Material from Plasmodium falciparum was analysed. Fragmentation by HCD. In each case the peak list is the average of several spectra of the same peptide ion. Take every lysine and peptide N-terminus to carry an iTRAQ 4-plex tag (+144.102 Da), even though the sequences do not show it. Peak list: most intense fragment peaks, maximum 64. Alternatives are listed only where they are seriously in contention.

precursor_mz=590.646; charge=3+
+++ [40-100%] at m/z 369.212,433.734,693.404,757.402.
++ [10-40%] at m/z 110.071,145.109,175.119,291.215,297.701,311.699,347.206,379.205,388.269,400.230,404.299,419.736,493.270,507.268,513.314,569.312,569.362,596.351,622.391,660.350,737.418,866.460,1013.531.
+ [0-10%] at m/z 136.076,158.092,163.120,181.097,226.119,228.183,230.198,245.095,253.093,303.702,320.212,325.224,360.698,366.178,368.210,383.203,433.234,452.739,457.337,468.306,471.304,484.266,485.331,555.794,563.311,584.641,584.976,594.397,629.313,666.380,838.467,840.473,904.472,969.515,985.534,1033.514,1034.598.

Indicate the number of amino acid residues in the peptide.
13 amino acid residues.

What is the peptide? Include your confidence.
RLAHDEFPM(+15.99)LPQR - very high, 99%

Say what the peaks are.
110.071 imm(H), 145.109 cleaved tag, 158.092 y1-NH3, 175.119 y1, 226.119 internal PQ, 245.095 internal PM(+15.99), 253.093 internal HD, 311.699 b4(2+), 347.206 y6-CH4SO(2+), 360.698 b5-NH3(2+), 369.212 b5(2+), 379.205 y6(2+), 383.203 y3-NH3, 400.230 y3, 433.734 b6(2+), 452.739 y7(2+), 457.337 a3, 468.306 b3-NH3, 485.331 b3, 507.268 b7(2+), 513.314 y4, 555.794 b8(2+), 569.312 prec-CH4SO(3+), 584.641 prec-H2O(3+), 584.976 prec-NH3(3+), 594.397 a4, 596.351 y5-CH4SO, 622.391 b4, 629.313 b9(2+), 660.350 y5, 693.404 y6-CH4SO, 737.418 b5, 757.402 y6, 838.467 a6, 840.473 y7-CH4SO, 866.460 b6, 904.472 y7, 969.515 y8-CH4SO, 985.534 a7, 1013.531 b7, 1033.514 y8